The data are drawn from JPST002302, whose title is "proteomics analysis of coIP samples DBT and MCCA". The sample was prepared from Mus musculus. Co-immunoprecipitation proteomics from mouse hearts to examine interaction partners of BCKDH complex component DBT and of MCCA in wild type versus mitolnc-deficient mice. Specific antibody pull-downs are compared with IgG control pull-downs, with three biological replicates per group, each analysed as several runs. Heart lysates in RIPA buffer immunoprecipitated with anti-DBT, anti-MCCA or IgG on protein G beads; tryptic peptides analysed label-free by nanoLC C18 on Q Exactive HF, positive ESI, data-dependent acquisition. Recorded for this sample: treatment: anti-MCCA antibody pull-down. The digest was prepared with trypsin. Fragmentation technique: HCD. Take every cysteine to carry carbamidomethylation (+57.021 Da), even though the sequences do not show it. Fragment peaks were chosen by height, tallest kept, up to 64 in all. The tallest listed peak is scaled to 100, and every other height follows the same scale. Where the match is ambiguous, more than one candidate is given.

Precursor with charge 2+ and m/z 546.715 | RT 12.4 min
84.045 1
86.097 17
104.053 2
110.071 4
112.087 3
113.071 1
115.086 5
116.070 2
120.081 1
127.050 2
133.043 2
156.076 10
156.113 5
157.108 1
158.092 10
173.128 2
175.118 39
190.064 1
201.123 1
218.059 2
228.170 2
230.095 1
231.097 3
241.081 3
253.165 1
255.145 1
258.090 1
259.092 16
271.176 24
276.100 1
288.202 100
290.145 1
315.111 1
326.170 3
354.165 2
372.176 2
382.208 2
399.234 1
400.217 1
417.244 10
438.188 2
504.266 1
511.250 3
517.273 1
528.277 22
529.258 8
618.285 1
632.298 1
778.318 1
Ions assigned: 156.076 y1, 255.145 y2, 618.285 y5, 778.318 y6, 438.188 y7 2+, 218.059 b2, 315.111 b3, 133.043 a1, 190.064 a2, 110.071 imm(H), 120.081 imm(F)
Peptide call: CGPCN[Deamidated]TFVH
Confidence: 70%
Measured neutral mass: 1091.415 Da